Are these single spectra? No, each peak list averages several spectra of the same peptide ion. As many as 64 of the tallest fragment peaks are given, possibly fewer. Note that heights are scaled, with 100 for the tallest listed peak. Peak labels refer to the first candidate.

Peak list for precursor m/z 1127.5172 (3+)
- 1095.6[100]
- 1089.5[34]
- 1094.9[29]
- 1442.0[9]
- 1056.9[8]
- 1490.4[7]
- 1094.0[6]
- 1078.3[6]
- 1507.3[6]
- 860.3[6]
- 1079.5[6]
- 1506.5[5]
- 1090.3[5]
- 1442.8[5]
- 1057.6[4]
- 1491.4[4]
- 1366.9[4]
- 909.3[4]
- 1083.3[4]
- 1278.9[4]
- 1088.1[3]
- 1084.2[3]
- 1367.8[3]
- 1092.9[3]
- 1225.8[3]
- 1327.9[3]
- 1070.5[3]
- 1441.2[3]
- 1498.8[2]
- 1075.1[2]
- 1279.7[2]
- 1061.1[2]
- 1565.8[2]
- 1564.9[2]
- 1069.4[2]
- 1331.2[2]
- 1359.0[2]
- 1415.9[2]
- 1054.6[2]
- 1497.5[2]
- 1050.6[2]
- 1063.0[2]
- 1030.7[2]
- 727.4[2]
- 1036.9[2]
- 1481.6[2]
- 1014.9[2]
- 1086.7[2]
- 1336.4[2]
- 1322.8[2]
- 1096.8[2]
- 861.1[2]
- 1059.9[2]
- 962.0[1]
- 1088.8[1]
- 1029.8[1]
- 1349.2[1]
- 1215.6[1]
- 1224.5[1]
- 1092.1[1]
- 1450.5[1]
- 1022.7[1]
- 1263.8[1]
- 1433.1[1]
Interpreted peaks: 1327.9: y21++, 1442.0: y23++ +LD, 1490.4: y24++ +P, 1089.5: y27+++ +SAK, 1564.9: b14, 1441.2: y24-H3PO4++, 1056.9: y27-H3PO4+++, 1506.5: b26-H3PO4++, 1094.9: prec-H3PO4+++, 1565.8: b14 isotope
Best candidate: DSAKPLDKFGNIYDYHYEHETHAPLS[+79.9663]PR, probability 85%; alternatively other, probability 15%
Modifications: phosphorylation on S26 | Backbone bonds with an ion: 5 of 27

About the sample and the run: Sample species: Plasmodium falciparum. Fragmentation mode: CID. Low-resolution MS/MS; allow 0.5 m/z on fragment masses.